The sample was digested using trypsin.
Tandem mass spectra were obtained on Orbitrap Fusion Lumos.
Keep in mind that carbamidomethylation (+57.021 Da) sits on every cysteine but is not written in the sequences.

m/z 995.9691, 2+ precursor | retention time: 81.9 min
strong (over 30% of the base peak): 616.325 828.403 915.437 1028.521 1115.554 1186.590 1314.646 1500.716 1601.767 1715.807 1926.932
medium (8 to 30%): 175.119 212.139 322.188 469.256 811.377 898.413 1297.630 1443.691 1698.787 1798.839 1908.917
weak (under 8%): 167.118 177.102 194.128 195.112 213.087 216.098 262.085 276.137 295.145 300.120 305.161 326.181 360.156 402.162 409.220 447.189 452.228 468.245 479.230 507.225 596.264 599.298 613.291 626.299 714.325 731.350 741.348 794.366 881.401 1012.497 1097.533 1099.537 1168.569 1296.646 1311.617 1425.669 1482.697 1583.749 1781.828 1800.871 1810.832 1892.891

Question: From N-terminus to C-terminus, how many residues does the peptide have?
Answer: The peptide has 17 residues.

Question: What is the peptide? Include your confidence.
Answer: KM[Oxidation]NTGEQASLSPDFFFR [confident]

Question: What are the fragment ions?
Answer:
y1	175.119
y2	322.188
y3	469.256
y4	616.325
y5	731.350
y6	828.403
y7	915.437
y8	1028.521
y9	1115.554
y10	1186.590
y11	1314.646
y12	1443.691
y13	1500.716
y14	1601.767
y15	1715.807
b2	276.137
y2-NH3	305.161
y3-NH3	452.228
y4-NH3	599.298
y5-NH3	714.325
y6-NH3	811.377
y7-NH3	898.413
y9-H2O	1097.533
y10-H2O	1168.569
y11-H2O	1296.646
y11-NH3	1297.630
y12-H2O	1425.669
y13-H2O	1482.697
y14-H2O	1583.749
y15-NH3	1698.787
y16-CH4SO	1798.839
b2-CH4SO	212.139
b3-CH4SO	326.181
b6-CH4SO	613.291
b7-CH4SO	741.348
b11-CH4SO	1099.537
b13-CH4SO	1311.617
internal-PD	213.087
internal-NT	216.098
internal-M[Oxidation]N	262.085
internal-FF	295.145
internal-SPD	300.120
internal-PDF	360.156
internal-NTGE	402.162
internal-SPDF	447.189
internal-PDFF	507.225

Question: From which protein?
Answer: Persulfide dioxygenase ETHE1, mitochondrial (g.29162, A0A1B6FJV1, Cuerna arida), residues 50 to 66.

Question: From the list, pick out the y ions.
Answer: y1, y2, y3, y4, y5, y6, y7, y8, y9, y10, y11, y12, y13, y14 and y15.

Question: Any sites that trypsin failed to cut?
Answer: After K1; 1 in total.